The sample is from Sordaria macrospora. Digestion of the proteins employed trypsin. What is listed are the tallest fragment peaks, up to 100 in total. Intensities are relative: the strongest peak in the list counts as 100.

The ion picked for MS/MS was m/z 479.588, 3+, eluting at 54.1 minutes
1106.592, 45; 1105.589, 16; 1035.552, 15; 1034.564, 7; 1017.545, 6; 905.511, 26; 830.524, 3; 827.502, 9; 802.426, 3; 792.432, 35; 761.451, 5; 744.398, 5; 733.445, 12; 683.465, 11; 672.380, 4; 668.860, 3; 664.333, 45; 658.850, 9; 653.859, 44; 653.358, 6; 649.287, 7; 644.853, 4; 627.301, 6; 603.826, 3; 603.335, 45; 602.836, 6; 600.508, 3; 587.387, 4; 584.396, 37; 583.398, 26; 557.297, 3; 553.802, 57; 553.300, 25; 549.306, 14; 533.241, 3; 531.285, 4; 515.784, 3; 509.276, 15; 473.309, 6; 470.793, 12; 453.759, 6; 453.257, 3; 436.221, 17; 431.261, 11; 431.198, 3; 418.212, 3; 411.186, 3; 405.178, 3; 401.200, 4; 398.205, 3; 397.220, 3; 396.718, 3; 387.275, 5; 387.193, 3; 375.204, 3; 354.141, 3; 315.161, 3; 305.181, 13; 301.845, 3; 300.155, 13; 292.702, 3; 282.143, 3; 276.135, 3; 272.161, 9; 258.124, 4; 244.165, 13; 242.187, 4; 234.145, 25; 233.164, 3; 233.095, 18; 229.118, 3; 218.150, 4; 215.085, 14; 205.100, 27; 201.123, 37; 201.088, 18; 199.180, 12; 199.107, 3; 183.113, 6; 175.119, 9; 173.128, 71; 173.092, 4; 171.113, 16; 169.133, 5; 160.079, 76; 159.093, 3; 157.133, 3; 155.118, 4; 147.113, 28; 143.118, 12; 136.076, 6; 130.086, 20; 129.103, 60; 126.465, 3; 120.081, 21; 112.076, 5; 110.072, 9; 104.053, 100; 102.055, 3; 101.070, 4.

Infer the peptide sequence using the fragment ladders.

Converting the precursor at m/z 479.588 (3+) to neutral mass gives 1435.742 Da.

The y ladder begins at 19.018 (water plus a proton) and is read from the C-terminus:
y1 147.113: +128.095 = K
y2 234.145: +87.032 = S
y3 305.181: +71.036 = A
y4 436.221: +131.040 = M
y5 549.306: +113.085 = L/I
y6 664.333: +115.027 = D
y7 792.432: +128.099 = K
y8 905.511: +113.079 = L/I
y10 1105.589: +200.078 = a gap that may be A + E (this step gives no order)
The whole peptide (MH+) lies 331.16 above the last y ion, matching an open gap

Sequence with mass gaps: [331.16][200.078]LKDLMASK. Read L as L or I.

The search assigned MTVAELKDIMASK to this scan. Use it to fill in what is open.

331.16 = MTV (calculated 331.157)
200.078 = AE (calculated 200.080)
Calculated mass 1435.741 Da; observed 1435.742 Da.

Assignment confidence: high
Assignments: imm. E 102.055 | imm. M 104.053 | y1-H2O 129.103 | y1-NH3 130.086 | y1 147.113 | a2 205.100 | b2-H2O 215.085 | b2 233.095 | y2 234.145 | TVA internal 272.161 | VAE-H2O internal 282.143 | VAE internal 300.155 | y3 305.181 | y7(2+) 396.718 | TVAE internal 401.200 | y4-H2O 418.212 | DIMA internal 431.198 | y4 436.221 | y8(2+) 453.257 | y5 549.306 | y10(2+) 553.300 | y11(2+) 602.836 | y12(2+) 653.358 | y6 664.333 | y7 792.432 | y8 905.511 | y10 1105.589